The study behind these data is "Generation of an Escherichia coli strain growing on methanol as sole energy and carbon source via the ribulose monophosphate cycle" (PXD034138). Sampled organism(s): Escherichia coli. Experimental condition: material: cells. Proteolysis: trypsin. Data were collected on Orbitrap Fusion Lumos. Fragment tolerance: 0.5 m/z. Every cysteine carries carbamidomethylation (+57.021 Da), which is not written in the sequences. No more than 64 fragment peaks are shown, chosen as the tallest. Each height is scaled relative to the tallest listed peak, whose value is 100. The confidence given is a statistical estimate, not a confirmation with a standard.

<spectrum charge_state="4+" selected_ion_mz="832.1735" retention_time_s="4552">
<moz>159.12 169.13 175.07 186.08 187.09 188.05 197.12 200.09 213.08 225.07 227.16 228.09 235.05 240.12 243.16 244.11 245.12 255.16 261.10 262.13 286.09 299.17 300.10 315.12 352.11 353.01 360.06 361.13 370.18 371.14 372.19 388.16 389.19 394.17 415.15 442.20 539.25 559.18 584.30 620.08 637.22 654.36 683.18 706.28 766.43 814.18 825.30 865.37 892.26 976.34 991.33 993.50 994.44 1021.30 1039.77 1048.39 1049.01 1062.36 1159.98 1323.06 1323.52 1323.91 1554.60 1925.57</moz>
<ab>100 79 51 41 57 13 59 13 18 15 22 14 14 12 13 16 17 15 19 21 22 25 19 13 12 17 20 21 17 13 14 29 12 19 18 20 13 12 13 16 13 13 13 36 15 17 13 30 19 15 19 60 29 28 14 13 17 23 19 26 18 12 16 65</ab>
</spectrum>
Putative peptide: SVGQIPVYYSHLNTGRPYNADKPNKYTSR [near certain, 99%]
Mods: none
Molecular formula: C148H225N43O45
Monoisotopic mass: 3324.6640 Da
Precursor mass error: +0.3 ppm
Backbone bonds with an ion: 13 of 28
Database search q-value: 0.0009
Taxon: Escherichia coli
Observed mass: 3324.665 Da
Order not fixed by the main ion series: S1-V2, P6-V7, S10-H11, N13-D21, P23-N24, K25-T27
Fragment assignments:
mz,ion
159.12,a2
169.13,b2-H2O
175.07,y1
187.09,b2
243.16,b5^2+
244.11,b3
245.12,y2-NH3
262.13,y2
372.19,b4
637.22,y5-NH3
654.36,y5
865.37,y7
991.33,y17^2+
993.50,y8
994.44,y8 isotope
1048.39,y18^2+
1159.98,y20^2+
1323.06,y22^2+